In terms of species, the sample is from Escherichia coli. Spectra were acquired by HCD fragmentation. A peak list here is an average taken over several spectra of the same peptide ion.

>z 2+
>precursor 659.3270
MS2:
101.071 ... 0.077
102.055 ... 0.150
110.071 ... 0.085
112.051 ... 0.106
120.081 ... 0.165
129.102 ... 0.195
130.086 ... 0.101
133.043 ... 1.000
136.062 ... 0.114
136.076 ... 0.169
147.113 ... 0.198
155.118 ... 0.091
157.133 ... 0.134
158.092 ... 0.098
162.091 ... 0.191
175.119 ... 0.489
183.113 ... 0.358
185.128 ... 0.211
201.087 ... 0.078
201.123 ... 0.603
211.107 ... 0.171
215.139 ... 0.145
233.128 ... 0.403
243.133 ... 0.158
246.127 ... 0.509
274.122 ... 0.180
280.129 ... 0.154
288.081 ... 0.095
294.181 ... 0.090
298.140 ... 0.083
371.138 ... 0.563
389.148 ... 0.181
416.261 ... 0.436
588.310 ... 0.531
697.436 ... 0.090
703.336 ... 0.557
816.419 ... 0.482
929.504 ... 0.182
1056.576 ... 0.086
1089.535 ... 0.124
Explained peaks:
175.119,y1
416.261,y3
588.310,y5
703.336,y6
816.419,y7
929.504,y8
1089.535,y9
389.148,b3
158.092,y1-NH3
211.107,b2-H2O
371.138,b3-H2O
102.055,a1
201.123,a2
246.127,int(C(cam)L-CO)
274.122,int(C(cam)L)
288.081,int(N(deam)GD)
101.071,imm(Q)
133.043,imm(C(cam))
Peptide call: EVC(cam)LLN(deam)GDLQR (confidence 99%)
Molecular formula: C54H92N16O20S
Bond coverage: 7 of 10
Residues whose order the peaks leave open: E1-V2, G7-D8, L9-Q10